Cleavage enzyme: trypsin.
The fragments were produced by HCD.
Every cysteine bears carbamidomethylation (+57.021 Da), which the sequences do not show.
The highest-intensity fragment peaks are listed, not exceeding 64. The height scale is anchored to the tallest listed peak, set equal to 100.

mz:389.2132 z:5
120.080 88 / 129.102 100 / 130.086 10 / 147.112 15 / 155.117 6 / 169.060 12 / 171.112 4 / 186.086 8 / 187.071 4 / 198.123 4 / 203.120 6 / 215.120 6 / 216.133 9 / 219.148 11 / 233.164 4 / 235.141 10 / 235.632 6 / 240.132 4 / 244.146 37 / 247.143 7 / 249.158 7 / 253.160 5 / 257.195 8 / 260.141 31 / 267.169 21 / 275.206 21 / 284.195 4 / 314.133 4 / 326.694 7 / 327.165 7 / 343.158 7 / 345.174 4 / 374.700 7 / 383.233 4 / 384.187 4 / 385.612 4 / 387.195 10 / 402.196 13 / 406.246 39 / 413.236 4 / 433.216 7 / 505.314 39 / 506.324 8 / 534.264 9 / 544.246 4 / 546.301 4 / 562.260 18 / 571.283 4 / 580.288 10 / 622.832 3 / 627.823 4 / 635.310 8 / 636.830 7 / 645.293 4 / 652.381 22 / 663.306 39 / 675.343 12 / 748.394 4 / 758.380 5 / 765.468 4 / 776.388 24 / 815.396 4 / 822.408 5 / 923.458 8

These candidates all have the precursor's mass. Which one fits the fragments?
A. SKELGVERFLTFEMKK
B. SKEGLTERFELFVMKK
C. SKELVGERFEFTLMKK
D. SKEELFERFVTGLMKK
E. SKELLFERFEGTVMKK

The answer is SKEGLTERFELFVMKK, option B. Tally of matched b and y ions: 5 for A, 12 for B, 5 for C, 5 for D and 7 for E.

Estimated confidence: 99%
Assigned peaks: y1 (147.112), y2 (275.206), y3 (406.246), y4 (505.314), y4²⁺ (253.160), y5 (652.381), y5²⁺ (326.694), y6 (765.468), y6²⁺ (383.233), b2 (216.133), b3 (345.174), b4 (402.196), y1-H2O (129.102), y1-NH3 (130.086), y2-H2O (257.195), b2-H2O (198.123), b3-H2O (327.165), b4-H2O (384.187), b10-H2O²⁺ (580.288), b11-H2O²⁺ (636.830), prec-H2O⁵⁺ (385.612), TER internal (387.195), ERF internal (433.216), TERF internal (534.264), RFEL internal (546.301), ERFE internal (562.260), imm F (120.080)